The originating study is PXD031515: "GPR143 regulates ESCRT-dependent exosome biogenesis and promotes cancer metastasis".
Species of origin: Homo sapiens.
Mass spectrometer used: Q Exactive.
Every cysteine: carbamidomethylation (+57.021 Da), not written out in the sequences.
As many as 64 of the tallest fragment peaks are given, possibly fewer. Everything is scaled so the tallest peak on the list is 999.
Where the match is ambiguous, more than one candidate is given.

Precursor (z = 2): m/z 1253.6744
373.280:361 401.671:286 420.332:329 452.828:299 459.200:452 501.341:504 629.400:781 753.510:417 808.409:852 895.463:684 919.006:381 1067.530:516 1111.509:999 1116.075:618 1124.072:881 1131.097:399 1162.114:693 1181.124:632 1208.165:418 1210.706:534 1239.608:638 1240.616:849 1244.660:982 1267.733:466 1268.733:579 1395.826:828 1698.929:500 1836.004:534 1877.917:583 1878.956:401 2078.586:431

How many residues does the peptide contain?
23 residues long.

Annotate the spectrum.
373.280  y3
459.200  b4
501.341  y4
629.400  y5
808.409  b7
1067.530  b20(2+)
1111.509  b10
1124.072  b21(2+)
1210.706  y11
1239.608  b11
1240.616  b11 M+1
1244.660  precursor-H2O(2+)
1267.733  y12
1268.733  y12 M+1
1395.826  y13
1698.929  y16
1836.004  y17
1877.917  b18

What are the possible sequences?
IANCIVHSTDKGPNSALVQQLIK
Chance of being right: 99%

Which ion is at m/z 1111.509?
You are looking at b10 at m/z 1111.509, which corresponds to the first 10 residues (IANCIVHSTD), charge 1+.

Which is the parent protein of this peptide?
Serine/threonine-protein phosphatase 6 regulatory subunit 3 (PPP6R3, Q5H9R7), residues 464 to 486.